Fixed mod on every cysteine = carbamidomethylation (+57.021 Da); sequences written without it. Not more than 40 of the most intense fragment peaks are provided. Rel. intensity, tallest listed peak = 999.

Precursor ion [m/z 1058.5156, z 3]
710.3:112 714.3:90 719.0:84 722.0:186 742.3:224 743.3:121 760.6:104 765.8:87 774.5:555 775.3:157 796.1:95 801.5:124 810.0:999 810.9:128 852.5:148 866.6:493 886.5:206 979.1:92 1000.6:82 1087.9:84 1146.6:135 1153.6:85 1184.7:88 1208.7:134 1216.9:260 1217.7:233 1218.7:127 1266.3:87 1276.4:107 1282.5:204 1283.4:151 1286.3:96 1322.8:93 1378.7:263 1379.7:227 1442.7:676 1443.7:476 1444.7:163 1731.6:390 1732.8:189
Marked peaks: 886.5 is y9; 1146.6 is y11; 1217.7 is y12; 1442.7 is y14; 722.0 is y14^2; 1216.9 is y23^2; 742.3 is b6; 1282.5 is b11; 710.3 is b12^2; 774.5 is b13^2; 810.0 is b14^2; 1731.6 is b15; 866.6 is b15^2; 979.1 is b17^2; 1087.9 is b19^2; 1208.7 is b22^2; 1266.3 is b23^2; 1322.8 is b24^2; 714.3 is a6; 743.3 is b6 M+1; 1218.7 is y12 M+1; 1283.4 is b11 M+1; 1443.7 is y14 M+1; 1732.8 is b15 M+1
Match: [Formyl]-ENGFEHPSEVQHQALPQAM[Oxidation]LGADILAQAK
Posterior probability: 65%
Alternative assignments: ENGFEHPS[Formyl]EVQHQALPQAM[Oxidation]LGADILAQAK (confidence 5%)
The fragments leave the site open.

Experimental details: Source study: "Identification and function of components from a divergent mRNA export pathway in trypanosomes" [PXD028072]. The sample originates from Trypanosoma cruzi Dm28c. Conditions of this sample: strain: Dm28c; treatment: pull-down bait TcSub2. enzyme=trypsin. Acquisition instrument: LTQ Orbitrap XL ETD. MS2 resolution: low (0.5 m/z tolerance).